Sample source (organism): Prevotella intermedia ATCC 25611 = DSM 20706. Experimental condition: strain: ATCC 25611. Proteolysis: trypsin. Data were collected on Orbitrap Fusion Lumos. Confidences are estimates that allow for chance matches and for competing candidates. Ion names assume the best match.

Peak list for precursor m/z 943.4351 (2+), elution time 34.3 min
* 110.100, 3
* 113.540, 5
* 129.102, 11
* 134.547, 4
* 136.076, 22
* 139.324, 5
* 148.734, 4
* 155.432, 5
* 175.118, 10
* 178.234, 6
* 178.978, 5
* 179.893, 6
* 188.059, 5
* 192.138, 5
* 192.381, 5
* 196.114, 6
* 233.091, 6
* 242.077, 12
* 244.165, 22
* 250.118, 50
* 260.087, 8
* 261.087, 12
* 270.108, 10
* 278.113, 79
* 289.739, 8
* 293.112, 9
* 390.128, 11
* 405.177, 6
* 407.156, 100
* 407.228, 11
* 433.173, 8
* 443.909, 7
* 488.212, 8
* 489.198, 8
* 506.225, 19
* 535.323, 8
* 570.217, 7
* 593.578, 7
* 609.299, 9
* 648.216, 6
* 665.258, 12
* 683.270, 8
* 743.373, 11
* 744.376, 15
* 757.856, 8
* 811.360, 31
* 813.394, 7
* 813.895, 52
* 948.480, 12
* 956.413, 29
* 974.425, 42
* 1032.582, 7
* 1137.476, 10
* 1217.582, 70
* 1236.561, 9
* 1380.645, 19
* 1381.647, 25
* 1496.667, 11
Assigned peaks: 244.165 y2+, 407.228 y3+, 535.323 y4+, 948.480 y7+, 1217.582 y10+, 609.299 y10++, 1380.645 y11+, 278.113 b2+, 407.156 b3+, 506.225 b4+, 129.102 y1-H2O+, 261.087 b2-NH3+, 390.128 b3-NH3+, 488.212 b4-H2O+, 489.198 b4-NH3+, 250.118 a2+, 270.108 int PGD, 293.112 int YE, 433.173 int YPGD, 683.270 int PGDYSY, 136.076 Y immonium, 1381.647 y11+ iso1
Peptide matches:
#1 NYEVYPGDYSYKYPK (very strong)
Modifications: none
Elemental formula: C90H120N18O27
Mass error: -0.7 ppm
Cleavages seen: 8 of 14
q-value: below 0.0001
Order not fixed by the main ion series: N1-Y2, P6-D8, Y9-Y11, P14-K15